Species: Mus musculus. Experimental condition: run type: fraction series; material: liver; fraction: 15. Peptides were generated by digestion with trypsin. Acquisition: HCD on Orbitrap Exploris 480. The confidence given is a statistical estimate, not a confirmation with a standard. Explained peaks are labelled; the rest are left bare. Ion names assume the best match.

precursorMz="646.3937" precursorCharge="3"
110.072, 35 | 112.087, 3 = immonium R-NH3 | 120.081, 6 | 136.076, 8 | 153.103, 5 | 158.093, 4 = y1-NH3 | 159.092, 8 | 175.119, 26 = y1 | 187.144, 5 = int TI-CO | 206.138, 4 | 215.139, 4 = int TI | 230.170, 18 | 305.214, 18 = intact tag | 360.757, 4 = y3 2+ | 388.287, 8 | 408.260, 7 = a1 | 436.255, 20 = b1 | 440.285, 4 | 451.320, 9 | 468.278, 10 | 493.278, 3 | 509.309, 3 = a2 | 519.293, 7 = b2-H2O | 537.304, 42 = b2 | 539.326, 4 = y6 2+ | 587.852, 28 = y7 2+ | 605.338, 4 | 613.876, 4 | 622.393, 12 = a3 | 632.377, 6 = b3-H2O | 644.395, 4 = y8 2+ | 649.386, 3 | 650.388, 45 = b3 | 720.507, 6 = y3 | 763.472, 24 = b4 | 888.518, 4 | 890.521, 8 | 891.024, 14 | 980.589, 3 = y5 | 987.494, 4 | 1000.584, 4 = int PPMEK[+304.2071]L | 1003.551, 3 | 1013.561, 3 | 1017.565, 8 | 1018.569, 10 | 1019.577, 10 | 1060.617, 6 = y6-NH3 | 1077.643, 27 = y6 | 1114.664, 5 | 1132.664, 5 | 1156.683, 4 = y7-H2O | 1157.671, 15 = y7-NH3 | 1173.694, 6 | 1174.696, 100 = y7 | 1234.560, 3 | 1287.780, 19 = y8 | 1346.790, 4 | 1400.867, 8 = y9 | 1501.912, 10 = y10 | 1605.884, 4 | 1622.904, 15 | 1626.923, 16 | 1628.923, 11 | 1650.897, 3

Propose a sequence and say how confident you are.
[+304.2071]-MTILPPMEK[+304.2071]LR, 99%

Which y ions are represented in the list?
y1, y3, y5, y6, y7, y8, y9 and y10.

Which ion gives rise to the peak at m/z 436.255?
The peak at m/z 436.255 comes from b1, that is, the first residue (M), charge 1+.

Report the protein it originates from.
Alanine aminotransferase 1 (Gpt, Q8QZR5), residues 468 to 478.

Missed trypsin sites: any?
missed=1; after K9.